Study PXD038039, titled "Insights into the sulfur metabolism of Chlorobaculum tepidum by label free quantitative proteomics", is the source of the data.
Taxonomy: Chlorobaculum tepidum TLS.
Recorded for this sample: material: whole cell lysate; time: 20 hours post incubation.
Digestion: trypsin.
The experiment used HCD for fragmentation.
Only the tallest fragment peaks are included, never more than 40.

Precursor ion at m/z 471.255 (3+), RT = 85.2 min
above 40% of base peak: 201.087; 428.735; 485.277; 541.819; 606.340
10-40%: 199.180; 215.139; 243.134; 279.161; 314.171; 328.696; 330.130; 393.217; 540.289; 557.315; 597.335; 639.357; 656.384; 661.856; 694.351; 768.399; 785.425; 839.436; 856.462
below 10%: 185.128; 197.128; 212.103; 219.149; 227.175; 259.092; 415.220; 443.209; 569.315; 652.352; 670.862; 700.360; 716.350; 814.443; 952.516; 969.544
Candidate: AEELIAEVPRER
Est. probability: 99%
PTMs: none
Monoisotopic mass: 1410.7467 Da
Explained intensity: 92%
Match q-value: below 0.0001
From protein: Peptidyl-prolyl cis-trans isomerase (CT1896, Q8KB93)
Precursor neutral mass: 1410.743 Da
Ions assigned:
* 606.34 = y10^2+
* 428.74 = y7^2+
* 485.28 = y8^2+
* 201.09 = b2
* 541.82 = y9^2+
* 328.70 = y5^2+
* 839.44 = y7-NH3
* 215.14 = EL-CO internal
* 540.29 = y4-NH3
* 243.13 = EL internal
* 597.34 = y10-H2O^2+
* 856.46 = y7
* 199.18 = LI-CO internal
* 330.13 = b3
* 557.32 = y4
* 393.22 = y6^2+
* 279.16 = y4^2+
* 639.36 = y5-NH3
* 768.40 = y6-NH3
* 661.86 = y11-H2O^2+
* 785.43 = y6
* 314.17 = IAE internal
* 656.38 = y5
* 227.18 = LI internal
* 259.09 = EE internal
* 197.13 = VP internal
* 670.86 = y11^2+
* 969.54 = y8
* 185.13 = IA internal
* 415.22 = a4
* 443.21 = b4